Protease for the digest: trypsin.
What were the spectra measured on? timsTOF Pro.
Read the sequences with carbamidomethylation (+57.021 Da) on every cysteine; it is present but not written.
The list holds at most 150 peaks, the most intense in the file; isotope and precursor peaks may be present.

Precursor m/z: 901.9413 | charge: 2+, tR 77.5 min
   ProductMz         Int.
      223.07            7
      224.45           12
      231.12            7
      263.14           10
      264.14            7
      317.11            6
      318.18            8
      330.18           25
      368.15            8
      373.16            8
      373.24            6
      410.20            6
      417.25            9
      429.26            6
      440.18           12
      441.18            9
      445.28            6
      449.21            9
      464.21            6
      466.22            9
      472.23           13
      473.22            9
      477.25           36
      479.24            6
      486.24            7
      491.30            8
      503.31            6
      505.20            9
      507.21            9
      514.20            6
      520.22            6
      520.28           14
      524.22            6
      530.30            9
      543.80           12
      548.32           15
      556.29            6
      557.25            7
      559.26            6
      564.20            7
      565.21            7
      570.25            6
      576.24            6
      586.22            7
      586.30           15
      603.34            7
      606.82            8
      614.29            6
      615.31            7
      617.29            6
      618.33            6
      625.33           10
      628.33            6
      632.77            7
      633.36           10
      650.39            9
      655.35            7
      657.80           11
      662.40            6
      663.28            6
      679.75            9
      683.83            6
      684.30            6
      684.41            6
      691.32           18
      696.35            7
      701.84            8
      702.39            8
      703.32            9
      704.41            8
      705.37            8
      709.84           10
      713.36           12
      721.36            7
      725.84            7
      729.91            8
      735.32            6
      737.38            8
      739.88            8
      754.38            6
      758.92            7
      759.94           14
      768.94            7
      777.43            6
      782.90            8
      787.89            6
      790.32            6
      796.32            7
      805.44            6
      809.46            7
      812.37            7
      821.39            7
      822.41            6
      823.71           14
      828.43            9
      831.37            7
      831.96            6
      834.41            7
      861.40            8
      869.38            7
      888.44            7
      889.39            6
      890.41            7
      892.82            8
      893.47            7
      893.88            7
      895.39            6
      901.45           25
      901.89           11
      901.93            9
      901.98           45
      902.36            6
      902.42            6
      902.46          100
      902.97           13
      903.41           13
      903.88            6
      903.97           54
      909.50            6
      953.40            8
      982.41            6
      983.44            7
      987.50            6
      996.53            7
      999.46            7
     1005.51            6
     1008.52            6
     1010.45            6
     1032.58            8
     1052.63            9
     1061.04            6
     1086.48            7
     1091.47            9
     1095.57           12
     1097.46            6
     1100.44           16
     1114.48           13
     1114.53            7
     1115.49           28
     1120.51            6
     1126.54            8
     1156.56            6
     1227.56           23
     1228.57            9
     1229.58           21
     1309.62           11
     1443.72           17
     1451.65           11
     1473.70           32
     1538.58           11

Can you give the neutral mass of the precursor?
1801.868 Da, which is the difference m/z − 1.00728 multiplied by 2.

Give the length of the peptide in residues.
16 residues long.

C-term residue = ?
Lysine (K)

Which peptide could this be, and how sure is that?
  MVVFVIDNSYSMVGNK [99%]

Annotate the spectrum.
b2 = 231.12, y3 = 318.18, b3 = 330.18, y4 = 417.25, b4 = 477.25, y11^2 = 614.29, y9-17 = 982.41, b9-18 = 987.50, y9 = 999.46, b9 = 1005.51, y10-17 = 1097.46, y10 = 1114.48, y11 = 1227.56, y11 13C = 1228.57, y12-17 = 1309.62, y13 = 1473.70

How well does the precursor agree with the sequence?
theoretical_mz=901.9444; error=-3.5 ppm.

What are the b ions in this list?
b2, b3, b4 and b9.

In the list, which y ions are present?
y3, y4, y9, y10, y11 and y13.